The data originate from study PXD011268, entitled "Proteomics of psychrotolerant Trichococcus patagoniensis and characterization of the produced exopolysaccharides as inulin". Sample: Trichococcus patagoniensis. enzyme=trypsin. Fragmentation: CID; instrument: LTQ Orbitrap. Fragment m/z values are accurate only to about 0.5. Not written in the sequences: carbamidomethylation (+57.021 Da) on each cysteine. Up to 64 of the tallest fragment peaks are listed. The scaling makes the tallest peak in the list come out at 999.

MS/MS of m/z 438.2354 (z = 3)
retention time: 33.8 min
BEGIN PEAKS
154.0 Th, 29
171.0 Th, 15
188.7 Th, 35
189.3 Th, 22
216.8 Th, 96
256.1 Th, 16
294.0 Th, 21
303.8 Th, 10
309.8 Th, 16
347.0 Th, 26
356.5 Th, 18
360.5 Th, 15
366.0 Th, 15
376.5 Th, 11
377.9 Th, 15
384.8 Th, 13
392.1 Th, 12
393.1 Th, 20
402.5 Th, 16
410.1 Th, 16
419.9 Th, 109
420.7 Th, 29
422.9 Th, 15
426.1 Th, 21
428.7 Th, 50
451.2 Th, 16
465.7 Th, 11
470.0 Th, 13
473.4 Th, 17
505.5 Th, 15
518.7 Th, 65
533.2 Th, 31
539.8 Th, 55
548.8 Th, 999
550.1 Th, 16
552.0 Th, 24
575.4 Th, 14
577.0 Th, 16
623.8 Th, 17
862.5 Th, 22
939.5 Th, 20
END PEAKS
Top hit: SEPHFLEVLNK - high
Mods: none | Calculated monoisotopic mass: 1311.6823 Da | Precursor error: +1.6 ppm | Share of listed intensity explained: 54% | Source protein: Sugar-phosphatase (C8U37_11727, A0A2T5IF16) | Position in protein: 183-193 | Species: Trichococcus patagoniensis
Annotated peaks: 548.8 is y9(2+), 539.8 is y9-18(2+), 862.5 is y7, 939.5 is b8